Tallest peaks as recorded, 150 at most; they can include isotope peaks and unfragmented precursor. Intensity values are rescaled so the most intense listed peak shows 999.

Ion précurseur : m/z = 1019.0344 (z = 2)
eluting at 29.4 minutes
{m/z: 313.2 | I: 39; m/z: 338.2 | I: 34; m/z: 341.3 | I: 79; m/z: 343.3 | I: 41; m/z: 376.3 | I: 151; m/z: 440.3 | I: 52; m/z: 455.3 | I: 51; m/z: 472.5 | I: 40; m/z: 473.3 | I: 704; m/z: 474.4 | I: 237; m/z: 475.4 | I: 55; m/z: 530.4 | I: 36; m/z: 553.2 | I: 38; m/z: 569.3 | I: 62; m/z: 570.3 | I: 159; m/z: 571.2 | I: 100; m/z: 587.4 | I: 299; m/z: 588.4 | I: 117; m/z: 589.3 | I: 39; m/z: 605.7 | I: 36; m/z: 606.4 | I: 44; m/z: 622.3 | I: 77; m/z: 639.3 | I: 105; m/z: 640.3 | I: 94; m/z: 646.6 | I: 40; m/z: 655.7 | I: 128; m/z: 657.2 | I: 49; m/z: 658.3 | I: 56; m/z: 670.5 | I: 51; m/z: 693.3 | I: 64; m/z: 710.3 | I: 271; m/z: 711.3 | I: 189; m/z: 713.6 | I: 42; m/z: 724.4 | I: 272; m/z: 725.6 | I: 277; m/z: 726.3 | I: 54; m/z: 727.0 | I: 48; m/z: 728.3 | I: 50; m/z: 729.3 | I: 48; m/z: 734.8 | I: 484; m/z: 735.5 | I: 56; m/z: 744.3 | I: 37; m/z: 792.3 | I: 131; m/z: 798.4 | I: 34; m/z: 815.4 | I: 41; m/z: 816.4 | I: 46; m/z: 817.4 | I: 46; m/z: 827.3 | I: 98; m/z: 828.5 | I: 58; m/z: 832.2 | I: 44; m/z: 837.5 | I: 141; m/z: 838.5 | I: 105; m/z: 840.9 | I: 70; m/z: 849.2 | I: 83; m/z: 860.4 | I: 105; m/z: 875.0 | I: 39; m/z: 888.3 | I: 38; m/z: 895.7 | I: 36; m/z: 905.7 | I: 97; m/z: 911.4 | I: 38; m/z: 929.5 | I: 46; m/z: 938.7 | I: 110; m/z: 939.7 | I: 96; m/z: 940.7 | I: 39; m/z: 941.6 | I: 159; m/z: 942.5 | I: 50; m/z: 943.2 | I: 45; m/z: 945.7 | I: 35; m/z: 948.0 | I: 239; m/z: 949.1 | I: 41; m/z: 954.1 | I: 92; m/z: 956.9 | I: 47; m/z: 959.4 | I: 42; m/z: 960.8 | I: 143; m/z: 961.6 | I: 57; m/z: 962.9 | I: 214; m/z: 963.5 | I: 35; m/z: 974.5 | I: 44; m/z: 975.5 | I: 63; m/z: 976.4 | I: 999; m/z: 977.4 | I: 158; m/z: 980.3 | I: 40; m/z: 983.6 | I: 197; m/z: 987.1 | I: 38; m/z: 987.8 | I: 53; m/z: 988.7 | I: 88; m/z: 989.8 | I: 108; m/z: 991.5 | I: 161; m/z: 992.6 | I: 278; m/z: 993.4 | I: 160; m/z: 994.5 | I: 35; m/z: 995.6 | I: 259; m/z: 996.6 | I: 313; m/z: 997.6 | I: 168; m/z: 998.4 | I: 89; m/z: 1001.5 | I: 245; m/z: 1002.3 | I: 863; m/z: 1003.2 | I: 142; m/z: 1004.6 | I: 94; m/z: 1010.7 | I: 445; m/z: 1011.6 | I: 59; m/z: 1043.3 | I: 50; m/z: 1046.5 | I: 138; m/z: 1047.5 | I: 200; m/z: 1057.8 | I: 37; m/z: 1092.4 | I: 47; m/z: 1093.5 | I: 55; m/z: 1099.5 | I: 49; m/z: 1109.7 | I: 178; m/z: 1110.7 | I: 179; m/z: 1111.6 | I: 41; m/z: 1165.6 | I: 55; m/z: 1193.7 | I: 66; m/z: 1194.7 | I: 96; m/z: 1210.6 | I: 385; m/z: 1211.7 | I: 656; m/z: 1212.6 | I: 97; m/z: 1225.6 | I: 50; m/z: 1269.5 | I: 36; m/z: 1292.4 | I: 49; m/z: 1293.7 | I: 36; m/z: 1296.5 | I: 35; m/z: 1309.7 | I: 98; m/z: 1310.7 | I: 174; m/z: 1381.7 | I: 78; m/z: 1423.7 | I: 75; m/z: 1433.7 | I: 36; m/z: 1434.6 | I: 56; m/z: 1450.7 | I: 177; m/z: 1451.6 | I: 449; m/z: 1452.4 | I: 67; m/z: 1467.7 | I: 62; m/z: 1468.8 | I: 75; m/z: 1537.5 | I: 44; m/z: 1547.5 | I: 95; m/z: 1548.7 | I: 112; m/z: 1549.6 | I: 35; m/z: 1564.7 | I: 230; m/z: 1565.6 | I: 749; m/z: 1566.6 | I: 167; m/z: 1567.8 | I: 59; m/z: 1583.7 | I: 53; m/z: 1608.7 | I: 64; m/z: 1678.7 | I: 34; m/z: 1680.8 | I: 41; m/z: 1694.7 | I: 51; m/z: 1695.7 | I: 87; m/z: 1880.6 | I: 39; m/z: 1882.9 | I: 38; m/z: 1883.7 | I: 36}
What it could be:
- [+42.0106]-ANLNDSAVTNGTLHNPK[+229.1629]: very strong
Formula: C83[13C]4H142N25[15N]O30; Monoisotopic mass: 2036.0490 Da; Error: +2.6 ppm; Matched intensity: 28%; Order taken from the database: A1-N2, N4-D5
Peak labels:
* 376.3 = y1
* 473.3 = y2
* 587.4 = y3
* 724.4 = y4
* 837.5 = y5
* 938.7 = y6
* 995.6 = y7
* 1109.7 = y8
* 1210.6 = y9
* 1309.7 = y10
* 734.8 = y12^2
* 849.2 = y14^2
* 905.7 = y15^2
* 341.3 = b3
* 657.2 = b6
* 728.3 = b7
* 827.3 = b8
* 1099.5 = b11
* 1450.7 = b14
* 1564.7 = b15
* 569.3 = y3-H2O
* 1193.7 = y9-NH3
* 553.2 = b5-NH3
* 639.3 = b6-H2O
* 710.3 = b7-H2O
* 911.4 = b9-NH3
* 1296.5 = b13-NH3
* 1433.7 = b14-NH3
* 313.2 = a3
* 570.3 = b5 or y3-NH3
* 474.4 = y2 M+1
* 588.4 = y3 M+1
* 828.5 = b8 M+1

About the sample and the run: The sample originates from Mus musculus. Tissue homogenized with TCEP and iodoacetamide or NEM alkylation, LysC/trypsin digestion, C18 SPE; nanoLC C18 180 min gradient, data-dependent MS/MS on Orbitrap (Fusion/Velos), some experiments with TMT SPS-MS3 quantitation. The proteins had been digested by trypsin. The peptide ions were fragmented by CID; the mass spectrometer was LTQ Orbitrap Velos. Fragments were measured at unit resolution, so match them within 0.5 m/z.